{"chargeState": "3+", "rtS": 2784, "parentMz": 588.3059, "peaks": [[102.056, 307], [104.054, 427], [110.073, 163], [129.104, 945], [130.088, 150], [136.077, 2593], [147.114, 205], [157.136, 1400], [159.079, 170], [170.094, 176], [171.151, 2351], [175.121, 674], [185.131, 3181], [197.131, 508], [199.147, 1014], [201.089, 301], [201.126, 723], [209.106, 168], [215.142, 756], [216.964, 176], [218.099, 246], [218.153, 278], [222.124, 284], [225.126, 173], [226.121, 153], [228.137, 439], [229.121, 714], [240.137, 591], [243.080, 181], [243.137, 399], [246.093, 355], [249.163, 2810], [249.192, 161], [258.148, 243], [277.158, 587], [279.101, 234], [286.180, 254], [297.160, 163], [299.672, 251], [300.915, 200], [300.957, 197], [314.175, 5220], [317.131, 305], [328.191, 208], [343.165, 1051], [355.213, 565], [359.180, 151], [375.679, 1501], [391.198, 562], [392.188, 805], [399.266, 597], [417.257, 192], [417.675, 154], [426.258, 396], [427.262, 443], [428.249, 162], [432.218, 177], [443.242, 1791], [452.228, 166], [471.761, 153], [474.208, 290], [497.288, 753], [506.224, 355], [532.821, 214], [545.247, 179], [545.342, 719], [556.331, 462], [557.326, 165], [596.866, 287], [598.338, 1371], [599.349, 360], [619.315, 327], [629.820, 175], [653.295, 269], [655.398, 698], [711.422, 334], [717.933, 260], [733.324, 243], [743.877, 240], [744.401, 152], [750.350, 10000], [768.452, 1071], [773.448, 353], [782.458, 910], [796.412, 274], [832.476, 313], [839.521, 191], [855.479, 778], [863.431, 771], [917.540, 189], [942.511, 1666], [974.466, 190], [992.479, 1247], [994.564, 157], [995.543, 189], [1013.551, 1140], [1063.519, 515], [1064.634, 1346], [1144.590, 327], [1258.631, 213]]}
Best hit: LYDLNMASSGLTAAHAK [0.99]
PTMs: none
Elemental formula: C76H123N21O25S
Calculated monoisotopic mass: 1761.8720 Da
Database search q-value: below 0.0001
Protein: FAD-dependent oxidoreductase (KII88_06195, A0AB35G018)
Residues: 331-347
Observed mass: 1761.896 Da
Order not shown by the fragments: L1-Y2
Annotated peaks: 104.054 is M immonium, 110.073 is H immonium, 129.104 is y1-H2O, 130.088 is y1-NH3, 136.077 is Y immonium, 147.114 is y1, 201.126 is y2-NH3, 218.153 is y2, 240.137 is internal SGL-H2O, 249.163 is a2, 258.148 is internal SGL, 277.158 is b2, 286.180 is internal LTA, 299.672 is y6++, 317.131 is internal NMA, 343.165 is internal DLN, 355.213 is y3, 359.180 is internal LNM, 392.188 is b3, 471.761 is y10++, 474.208 is internal DLNM, 497.288 is y5, 598.338 is y6, 619.315 is b5, 629.820 is y13++, 711.422 is y7, 733.324 is b6-NH3, 743.877 is y15++, 750.350 is b6, 768.452 is y8, 855.479 is y9, 942.511 is y10, 995.543 is y11-H2O, 1013.551 is y11, 1144.590 is y12, 1258.631 is y13
Probably mixed in: LAEIPFDSER, 2+, precursor 588.81. Ions: 175.121 is y1, 185.131 is b2, 314.175 is b3, 391.198 is y3, 427.262 is b4, 506.224 is y4, 653.295 is y5, 863.431 is y7, 992.479 is y8, 1063.519 is y9

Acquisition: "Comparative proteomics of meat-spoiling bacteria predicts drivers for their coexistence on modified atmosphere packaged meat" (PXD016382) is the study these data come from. Experimental condition: material: bacterial cells; medium: meat simulation medium; time: exponential growth phase. Digestion was done with trypsin. Acquisition details: instrument Q Exactive HF-X, fragmentation HCD.